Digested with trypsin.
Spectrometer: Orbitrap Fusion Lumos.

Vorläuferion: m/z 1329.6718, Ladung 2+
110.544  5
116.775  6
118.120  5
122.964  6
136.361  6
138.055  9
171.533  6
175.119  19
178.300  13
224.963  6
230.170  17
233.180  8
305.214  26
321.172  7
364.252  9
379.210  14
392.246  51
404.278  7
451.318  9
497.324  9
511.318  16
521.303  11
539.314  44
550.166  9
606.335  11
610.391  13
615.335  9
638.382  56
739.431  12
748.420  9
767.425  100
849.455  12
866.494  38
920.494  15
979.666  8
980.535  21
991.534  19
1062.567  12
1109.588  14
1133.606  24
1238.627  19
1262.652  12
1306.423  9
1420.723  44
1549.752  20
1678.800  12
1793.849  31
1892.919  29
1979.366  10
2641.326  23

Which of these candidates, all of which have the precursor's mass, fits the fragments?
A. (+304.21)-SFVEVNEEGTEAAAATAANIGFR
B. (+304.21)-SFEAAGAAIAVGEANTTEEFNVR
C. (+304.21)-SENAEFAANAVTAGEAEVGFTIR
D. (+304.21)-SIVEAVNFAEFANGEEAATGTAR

Option A.

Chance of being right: 99%
Peak identities: 175.119 y1; 379.210 y3; 606.335 y5; 849.455 y8; 920.494 y9; 991.534 y10; 1062.567 y11; 1133.606 y12; 1262.652 y13; 1420.723 y15; 1549.752 y16; 1678.800 y17; 392.246 b1; 539.314 b2; 638.382 b3; 767.425 b4; 866.494 b5; 980.535 b6; 1109.588 b7; 1238.627 b8; 521.303 b2-H2O; 1892.919 b16-H2O; 364.252 a1; 511.318 a2; 610.391 a3; 739.431 a4; 305.214 whole tag